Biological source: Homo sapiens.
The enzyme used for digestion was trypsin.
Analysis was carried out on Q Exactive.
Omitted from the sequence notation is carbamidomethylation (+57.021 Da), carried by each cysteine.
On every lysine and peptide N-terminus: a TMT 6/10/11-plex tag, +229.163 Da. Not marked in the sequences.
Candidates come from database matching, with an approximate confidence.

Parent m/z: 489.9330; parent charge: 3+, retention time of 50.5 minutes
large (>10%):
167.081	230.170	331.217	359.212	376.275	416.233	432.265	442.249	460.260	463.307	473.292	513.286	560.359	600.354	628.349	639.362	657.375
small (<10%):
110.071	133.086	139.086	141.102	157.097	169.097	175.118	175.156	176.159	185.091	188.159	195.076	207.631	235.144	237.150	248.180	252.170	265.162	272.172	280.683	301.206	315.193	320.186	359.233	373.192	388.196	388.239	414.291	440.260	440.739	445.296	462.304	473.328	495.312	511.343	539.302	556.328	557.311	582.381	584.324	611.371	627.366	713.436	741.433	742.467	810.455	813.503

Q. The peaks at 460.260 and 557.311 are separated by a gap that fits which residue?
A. Gap of 97.051 observed, consistent with residue mass 97.053 for proline (P).

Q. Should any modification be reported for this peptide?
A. Yes, this peptide has phosphorylation on S6.

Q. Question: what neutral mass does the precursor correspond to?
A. With 1.00728 as the proton mass, (m/z − 1.00728) × 3 = 1466.777 Da.

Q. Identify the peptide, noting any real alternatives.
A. ETPAIS(ph)PSK
P(correct): 0.99

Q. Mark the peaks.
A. internal PA-CO (141.10); internal PS-CO (157.10); internal PS-H2O (167.08); internal PA (169.10); internal PS (185.09); tag ion (230.17); y3-NH3^2+ (272.17); y3^2+ (280.68); y4-H3PO4^2+ (315.19); a1 (331.22); b1 (359.21); y1 (376.28); a2 (432.27); b2-H2O (442.25); y2-H2O (445.30); b2 (460.26); y2 (463.31); b3-H2O (539.30); b3 (557.31); y3 (560.36); a4 (600.35); b4 (628.35); a5 (713.44); b5 (741.43); y5-H3PO4 (742.47); b6-H3PO4 (810.46); y6-H3PO4 (813.50)

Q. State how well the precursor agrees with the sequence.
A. Computed m/z 489.9335, giving -1.1 ppm error.

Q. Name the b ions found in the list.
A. b1, b2, b3, b4 and b5.

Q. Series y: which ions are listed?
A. y1, y2 and y3.

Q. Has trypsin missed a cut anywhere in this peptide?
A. It has none.